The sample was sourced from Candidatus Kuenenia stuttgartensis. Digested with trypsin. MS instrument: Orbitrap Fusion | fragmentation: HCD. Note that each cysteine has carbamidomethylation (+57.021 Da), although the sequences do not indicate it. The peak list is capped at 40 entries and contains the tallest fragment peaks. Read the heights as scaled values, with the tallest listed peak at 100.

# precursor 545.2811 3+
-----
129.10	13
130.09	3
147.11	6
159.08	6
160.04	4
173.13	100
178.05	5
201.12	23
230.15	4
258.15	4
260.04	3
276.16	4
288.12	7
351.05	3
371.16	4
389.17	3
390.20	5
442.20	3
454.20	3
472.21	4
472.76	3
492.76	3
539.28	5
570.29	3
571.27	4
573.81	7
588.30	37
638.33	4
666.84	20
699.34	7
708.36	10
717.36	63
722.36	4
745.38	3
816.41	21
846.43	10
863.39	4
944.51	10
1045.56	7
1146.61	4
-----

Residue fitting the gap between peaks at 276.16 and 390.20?
Delta = 114.04; match: asparagine (N) (residue mass 114.04).

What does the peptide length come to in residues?
15 residues.

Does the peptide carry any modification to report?
No reportable modification.

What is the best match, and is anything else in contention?
SLTGETTKVEPTNEK
Probability correct: 99%
Close rivals: nothing close

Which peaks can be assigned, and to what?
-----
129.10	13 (y1-H2O)
130.09	3 (y1-NH3)
147.11	6 (y1)
159.08	6 (int TG)
160.04	4 (unassigned)
173.13	100 (a2)
178.05	5 (unassigned)
201.12	23 (b2)
230.15	4 (int TK)
258.15	4 (y2-H2O)
260.04	3 (unassigned)
276.16	4 (y2)
288.12	7 (int TGE)
351.05	3 (unassigned)
371.16	4 (unassigned)
389.17	3 (int TGET)
390.20	5 (y3)
442.20	3 (int EPTN)
454.20	3 (unassigned)
472.21	4 (unassigned)
472.76	3 (y8²⁺)
492.76	3 (unassigned)
539.28	5 (prec-H2O³⁺)
570.29	3 (y5-H2O)
571.27	4 (b6-H2O)
573.81	7 (y10²⁺)
588.30	37 (y5)
638.33	4 (y11²⁺)
666.84	20 (y12²⁺)
699.34	7 (y6-H2O)
708.36	10 (y13-H2O²⁺)
717.36	63 (y13²⁺)
722.36	4 (unassigned)
745.38	3 (unassigned)
816.41	21 (y7)
846.43	10 (unassigned)
863.39	4 (unassigned)
944.51	10 (y8)
1045.56	7 (y9)
1146.61	4 (y10)
-----

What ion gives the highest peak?
The peak at m/z 173.13 is a2: the first 2 residues (SL), charge 1+, minus CO.

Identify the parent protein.
DNA topoisomerase 1 (topA, Q1PYZ6, Kuenenia stuttgartiensis), residues 666 to 680.

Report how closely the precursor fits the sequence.
The error is +0.5 ppm, given a calculated m/z of 545.2808.

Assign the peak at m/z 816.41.
m/z 816.41: y7, the last 7 residues (VEPTNEK), charge 1+.